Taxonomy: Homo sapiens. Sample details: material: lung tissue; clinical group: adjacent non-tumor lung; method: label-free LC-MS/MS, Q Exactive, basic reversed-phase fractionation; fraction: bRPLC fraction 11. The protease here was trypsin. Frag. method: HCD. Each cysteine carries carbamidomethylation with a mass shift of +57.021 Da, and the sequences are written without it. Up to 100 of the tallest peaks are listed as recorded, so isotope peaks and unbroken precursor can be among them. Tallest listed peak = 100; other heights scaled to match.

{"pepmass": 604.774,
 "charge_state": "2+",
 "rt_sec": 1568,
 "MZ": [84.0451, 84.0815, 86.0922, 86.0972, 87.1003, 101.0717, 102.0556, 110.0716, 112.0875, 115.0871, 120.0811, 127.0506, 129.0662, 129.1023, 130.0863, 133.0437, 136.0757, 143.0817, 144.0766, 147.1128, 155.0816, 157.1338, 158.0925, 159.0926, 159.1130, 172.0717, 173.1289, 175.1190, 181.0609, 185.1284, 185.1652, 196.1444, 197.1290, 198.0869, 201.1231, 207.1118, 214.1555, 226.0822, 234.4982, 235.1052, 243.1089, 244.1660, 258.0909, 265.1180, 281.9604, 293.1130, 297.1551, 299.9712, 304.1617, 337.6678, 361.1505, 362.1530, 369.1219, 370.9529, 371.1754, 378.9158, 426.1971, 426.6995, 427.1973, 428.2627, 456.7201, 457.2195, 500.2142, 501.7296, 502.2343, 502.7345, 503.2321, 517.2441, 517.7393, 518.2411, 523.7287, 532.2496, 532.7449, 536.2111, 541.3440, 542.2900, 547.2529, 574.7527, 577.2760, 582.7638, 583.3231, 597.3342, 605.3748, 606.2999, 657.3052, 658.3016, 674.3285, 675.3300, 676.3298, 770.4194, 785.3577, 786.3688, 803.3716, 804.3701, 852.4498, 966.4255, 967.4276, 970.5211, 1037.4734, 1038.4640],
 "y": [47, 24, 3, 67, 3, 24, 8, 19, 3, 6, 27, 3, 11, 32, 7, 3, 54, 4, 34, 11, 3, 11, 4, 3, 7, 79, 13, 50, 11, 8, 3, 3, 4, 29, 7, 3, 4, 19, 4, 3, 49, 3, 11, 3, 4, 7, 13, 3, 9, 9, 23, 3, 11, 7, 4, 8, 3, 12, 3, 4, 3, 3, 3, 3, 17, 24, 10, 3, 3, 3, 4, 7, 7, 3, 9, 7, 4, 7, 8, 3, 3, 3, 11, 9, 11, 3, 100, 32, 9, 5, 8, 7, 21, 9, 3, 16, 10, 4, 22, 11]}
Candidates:
1. [Carbamyl]-QAYEPCLER (confidence 0.99)
PTMs: carbamylation on the N-terminus; Calculated monoisotopic mass: 1207.5292 Da; Intensity explained: 56%; Taxon: Homo sapiens; Observed mass: 1207.533 Da; Residues whose order the peaks leave open: C6-L7
Matched peaks: 84.05 imm E-H2O; 86.10 imm L/I; 87.10 imm L/I+i; 101.07 imm Q; 102.06 imm E; 112.09 imm R-NH3; 133.04 imm C(cam); 136.08 imm Y; 144.08 a_1; 158.09 y_1-NH3; 172.07 b_1; 175.12 y_1; 226.08 b_2-NH3; 243.11 b_2; 258.09 int(PC); 265.12 int(YE-CO); 293.11 int(YE); 304.16 y_2; 337.67 y_5^2; 371.18 int(PCL); 500.21 int(EPCL); 577.28 y_4; 657.31 y_5-NH3; 674.33 y_5; 675.33 y_5+i; 676.33 y_5+2i; 785.36 y_6-H2O; 803.37 y_6; 804.37 y_6+i; 1037.47 y_8